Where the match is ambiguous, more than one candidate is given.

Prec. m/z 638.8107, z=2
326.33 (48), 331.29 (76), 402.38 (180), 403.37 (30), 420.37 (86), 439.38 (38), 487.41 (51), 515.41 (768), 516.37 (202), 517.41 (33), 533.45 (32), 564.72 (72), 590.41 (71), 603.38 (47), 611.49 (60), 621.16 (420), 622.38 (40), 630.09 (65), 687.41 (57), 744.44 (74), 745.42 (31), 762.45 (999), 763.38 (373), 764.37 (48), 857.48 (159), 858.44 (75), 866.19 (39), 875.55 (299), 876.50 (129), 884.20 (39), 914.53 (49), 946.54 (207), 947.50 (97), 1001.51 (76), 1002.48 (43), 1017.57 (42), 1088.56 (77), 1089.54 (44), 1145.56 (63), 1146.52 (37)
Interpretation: AGMAALN[+0.9840]GGLGSSGL (very likely)
Chemical formula: C52H89N15O20S
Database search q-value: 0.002
Protein: CUGBP Elav-like family member 1 (CELF1, Q92879)
Species: Homo sapiens
Precursor neutral mass: 1275.607 Da
Residues whose order the peaks leave open: A1-M3, N7-G8
Annotation: 331.29: b4 | 402.38: b5 or y5-H2O | 420.37: y5 | 487.41: a6 | 515.41: b6 | 516.37: b6 M+1 | 533.45: y6 | 590.41: y7 | 630.09: precursor-H2O²⁺ | 687.41: b8 | 762.45: y9 | 763.38: y9 M+1 | 857.48: b10 | 875.55: y10 | 876.50: y10 M+1 | 914.53: b11 | 946.54: y11 | 947.50: y11 M+1 | 1001.51: b12 | 1002.48: b12 M+1 | 1017.57: y12 | 1088.56: b13 | 1089.54: b13 M+1 | 1145.56: b14 | 1146.52: b14 M+1

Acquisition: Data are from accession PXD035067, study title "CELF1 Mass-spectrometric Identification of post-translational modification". The material is from Homo sapiens. Proteins were digested with chymotrypsin. Spectra were acquired by CID fragmentation; the instrument was Orbitrap Fusion Lumos. MS2 resolution: low (0.5 m/z tolerance).